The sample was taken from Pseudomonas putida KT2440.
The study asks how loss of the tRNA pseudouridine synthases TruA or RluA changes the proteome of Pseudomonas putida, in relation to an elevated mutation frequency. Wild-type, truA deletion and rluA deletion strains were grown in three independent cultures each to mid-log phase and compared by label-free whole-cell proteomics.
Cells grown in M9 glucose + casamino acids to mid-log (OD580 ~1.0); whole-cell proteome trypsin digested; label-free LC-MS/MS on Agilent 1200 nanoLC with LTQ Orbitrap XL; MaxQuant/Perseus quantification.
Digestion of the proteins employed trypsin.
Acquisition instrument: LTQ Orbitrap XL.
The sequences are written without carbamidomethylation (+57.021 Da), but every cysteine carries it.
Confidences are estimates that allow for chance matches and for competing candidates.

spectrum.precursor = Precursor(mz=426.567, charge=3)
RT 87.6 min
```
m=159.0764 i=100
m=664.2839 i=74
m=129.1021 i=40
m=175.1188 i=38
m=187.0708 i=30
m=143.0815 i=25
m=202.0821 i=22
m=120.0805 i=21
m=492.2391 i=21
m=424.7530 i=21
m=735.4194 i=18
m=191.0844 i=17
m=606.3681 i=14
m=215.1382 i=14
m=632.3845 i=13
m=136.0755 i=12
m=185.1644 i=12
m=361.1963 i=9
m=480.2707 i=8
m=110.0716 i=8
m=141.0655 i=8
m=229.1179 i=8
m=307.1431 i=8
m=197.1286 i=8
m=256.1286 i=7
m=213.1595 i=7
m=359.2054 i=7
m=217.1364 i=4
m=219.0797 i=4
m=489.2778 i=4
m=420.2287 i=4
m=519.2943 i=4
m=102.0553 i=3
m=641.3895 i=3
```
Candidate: SNVEIEGKFVR
Match confidence: 0.99
Not ruled out: none found
Formula: C56H92N16O18; Matched intensity: 26%; Measured neutral mass: 1276.679 Da; Stretches of unproven order: S1-N2, G7-V10
Interpreted peaks:
mz,ion
175.1188,y(1)+ +R
606.3681,y(5)+
735.4194,y(6)+ +E
424.7530,y(7)++ +I
489.2778,y(8)++ +E
202.0821,b(2)+ +SN
359.2054,y(6)-H2O++
480.2707,y(8)-H2O++
102.0553,Imm-E
120.0805,Imm-F